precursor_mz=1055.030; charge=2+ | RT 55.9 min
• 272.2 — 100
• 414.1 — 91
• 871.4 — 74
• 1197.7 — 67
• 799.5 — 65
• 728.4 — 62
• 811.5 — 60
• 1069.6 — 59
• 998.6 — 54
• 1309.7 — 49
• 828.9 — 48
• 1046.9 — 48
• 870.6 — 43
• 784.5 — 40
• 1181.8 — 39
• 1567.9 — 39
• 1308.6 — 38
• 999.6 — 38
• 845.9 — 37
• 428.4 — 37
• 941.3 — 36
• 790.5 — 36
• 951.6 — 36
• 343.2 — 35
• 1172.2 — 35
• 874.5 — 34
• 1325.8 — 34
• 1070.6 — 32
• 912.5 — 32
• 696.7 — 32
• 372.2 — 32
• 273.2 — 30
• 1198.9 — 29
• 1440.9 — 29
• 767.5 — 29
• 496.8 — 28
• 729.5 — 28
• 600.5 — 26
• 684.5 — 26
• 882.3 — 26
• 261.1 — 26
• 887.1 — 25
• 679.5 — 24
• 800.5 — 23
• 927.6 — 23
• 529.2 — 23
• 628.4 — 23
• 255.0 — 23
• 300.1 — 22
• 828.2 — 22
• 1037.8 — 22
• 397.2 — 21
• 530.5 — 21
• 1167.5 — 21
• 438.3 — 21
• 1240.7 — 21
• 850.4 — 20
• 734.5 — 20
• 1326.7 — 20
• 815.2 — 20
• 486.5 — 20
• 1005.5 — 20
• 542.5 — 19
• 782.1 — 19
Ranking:
#1 WINEQIQQAQAAQADAAPR, firm
Modified residues: none | Backbone bonds with an ion: 11 of 18 | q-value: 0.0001 | Protein: GDP-mannose 3,5-epimerase (gme, A0A1S1P616) | Neutral mass: 2108.045 Da | Stretches of unproven order: W1-I2, N3-I6, D15-A16, A17-R19
Fragment ions: 272.2 -> y2 or a2; 300.1 -> b2; 343.2 -> y3; 397.2 -> b3-NH3; 529.2 -> y5; 600.5 -> y6; 728.4 -> y7; 729.5 -> y7 isotope; 767.5 -> b6-NH3; 784.5 -> b6; 799.5 -> y8; 800.5 -> y8 isotope; 870.6 -> y9; 912.5 -> b7; 998.6 -> y10; 999.6 -> y10 isotope; 1069.6 -> y11; 1070.6 -> y11 isotope; 1197.7 -> y12; 1198.9 -> y12 isotope; 1325.8 -> y13; 1326.7 -> y13 isotope

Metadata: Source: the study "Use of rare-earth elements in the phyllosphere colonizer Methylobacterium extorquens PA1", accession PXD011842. The sample derives from Methylorubrum extorquens PA1. The sample: strain: PA1; material: bacterial cells; setting: in planta (Arabidopsis thaliana phyllosphere). Enzyme: trypsin. The fragmentation method was HCD, and the measurements were made on Orbitrap Fusion. Expect fragment mass errors of up to 0.5 m/z.